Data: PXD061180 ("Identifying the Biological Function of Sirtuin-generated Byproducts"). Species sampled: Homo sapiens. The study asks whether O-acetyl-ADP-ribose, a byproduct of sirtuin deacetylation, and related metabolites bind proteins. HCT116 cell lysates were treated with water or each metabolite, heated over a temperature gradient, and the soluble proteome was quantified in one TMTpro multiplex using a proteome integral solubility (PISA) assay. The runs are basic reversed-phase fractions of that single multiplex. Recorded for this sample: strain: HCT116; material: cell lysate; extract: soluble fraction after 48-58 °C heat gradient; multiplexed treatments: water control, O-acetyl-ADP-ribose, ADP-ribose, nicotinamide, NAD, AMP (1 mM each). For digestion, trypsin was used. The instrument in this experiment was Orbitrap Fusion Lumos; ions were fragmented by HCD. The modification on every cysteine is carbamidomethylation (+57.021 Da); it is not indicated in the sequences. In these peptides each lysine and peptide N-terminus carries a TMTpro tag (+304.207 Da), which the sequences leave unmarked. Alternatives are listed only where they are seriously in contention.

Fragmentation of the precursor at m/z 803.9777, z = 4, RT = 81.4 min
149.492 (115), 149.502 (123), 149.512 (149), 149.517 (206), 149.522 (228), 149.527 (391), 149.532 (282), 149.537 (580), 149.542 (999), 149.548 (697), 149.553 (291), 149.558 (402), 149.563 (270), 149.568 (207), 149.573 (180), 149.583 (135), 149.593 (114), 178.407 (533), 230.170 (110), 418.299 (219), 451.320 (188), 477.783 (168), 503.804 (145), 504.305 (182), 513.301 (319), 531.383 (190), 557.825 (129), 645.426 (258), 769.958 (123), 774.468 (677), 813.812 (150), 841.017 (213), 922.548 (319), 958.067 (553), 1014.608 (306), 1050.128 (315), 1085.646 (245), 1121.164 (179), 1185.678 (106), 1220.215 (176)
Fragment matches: 774.468 is b4, 958.067 is y12^2+, 922.548 is y11^2+, 1050.128 is y14^2+, 1014.608 is y13^2+, 645.426 is b3, 1085.646 is y15^2+, 418.299 is b1, 841.017 is y10^2+, 531.383 is b2, 1121.164 is y16^2+, 1220.215 is y18^2+, 813.812 is y18^3+, 1185.678 is b9
Assignment: IINEPTAAAIAYGLDKKVGAER
How sure: very strong
Modified residues: only the fixed ones
Chemical formula: C126[13C]21H245N31[15N]6O41
Error: +2.1 ppm
Share of listed intensity explained: 35%
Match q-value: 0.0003
Precursor neutral mass: 3211.882 Da
Order not shown by the fragments: P5-T6, G13-R22